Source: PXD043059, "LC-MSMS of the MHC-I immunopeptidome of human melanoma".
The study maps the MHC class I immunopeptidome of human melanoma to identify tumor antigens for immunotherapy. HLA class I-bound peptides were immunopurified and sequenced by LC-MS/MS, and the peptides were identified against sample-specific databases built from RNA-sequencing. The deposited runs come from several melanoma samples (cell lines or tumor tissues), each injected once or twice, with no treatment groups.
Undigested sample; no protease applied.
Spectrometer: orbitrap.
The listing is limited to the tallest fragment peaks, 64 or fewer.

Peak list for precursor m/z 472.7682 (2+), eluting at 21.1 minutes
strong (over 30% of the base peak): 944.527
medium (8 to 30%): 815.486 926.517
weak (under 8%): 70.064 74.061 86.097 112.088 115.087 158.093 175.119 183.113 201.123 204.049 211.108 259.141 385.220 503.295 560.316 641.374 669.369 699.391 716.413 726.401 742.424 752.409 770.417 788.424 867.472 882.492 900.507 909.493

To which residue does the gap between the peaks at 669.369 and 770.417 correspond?
Gap: 101.048 | Match: threonine (T) | Residue mass: 101.048

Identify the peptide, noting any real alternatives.
EVRGGGLTR
Estimated probability: 0.99
Could also be: none in contention

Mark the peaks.
y1 +R at 175.12; y5 at 503.30; y6 +G at 560.32; y7 +R at 716.41; y8 +V at 815.49; b3 +EVR at 385.22; b7 at 669.37; b8 +T at 770.42; y1-NH3 at 158.09; y2-NH3 at 259.14; y7-NH3 at 699.39; b2-H2O at 211.11; b8-H2O at 752.41; a2 at 201.12; a7 at 641.37; a8 at 742.42; prec at 944.53; immonium T at 74.06; immonium L/I at 86.10; immonium R-NH3 at 112.09

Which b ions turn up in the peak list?
b3, b7 and b8.

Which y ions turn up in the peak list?
y1, y5, y6, y7 and y8.

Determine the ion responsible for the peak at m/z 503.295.
The signal at m/z 503.295 corresponds to y5, namely the last 5 residues (GGLTR), charge 1+.